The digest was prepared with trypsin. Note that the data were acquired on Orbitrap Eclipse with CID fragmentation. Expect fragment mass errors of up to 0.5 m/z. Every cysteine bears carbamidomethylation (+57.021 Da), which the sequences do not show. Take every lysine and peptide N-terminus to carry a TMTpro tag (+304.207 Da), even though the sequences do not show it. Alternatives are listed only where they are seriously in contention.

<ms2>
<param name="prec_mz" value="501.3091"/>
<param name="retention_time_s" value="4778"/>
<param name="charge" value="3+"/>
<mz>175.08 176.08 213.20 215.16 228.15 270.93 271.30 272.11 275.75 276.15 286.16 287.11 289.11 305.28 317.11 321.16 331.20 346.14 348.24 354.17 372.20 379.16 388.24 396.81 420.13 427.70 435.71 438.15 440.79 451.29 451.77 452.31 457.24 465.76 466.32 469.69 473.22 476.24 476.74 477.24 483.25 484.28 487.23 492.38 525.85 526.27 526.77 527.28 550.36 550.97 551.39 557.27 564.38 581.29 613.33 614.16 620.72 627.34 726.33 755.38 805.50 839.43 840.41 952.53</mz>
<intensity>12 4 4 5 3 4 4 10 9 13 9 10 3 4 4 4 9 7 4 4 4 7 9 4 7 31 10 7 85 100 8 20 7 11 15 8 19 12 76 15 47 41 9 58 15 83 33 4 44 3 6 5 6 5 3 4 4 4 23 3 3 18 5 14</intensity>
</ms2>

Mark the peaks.
y1 (451.29) | b6^2+ (526.27) | b5^2+ (476.74) | y2 (550.36) | b4 (839.43) | b5 (952.53) | y4-17^2+ or y4-18^2+ (388.24) | y2^2+ (275.75) | b4 13C (840.41) | b2 (581.29) | y4^2+ (396.81)

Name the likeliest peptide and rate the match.
1. YIEELVK [0.99]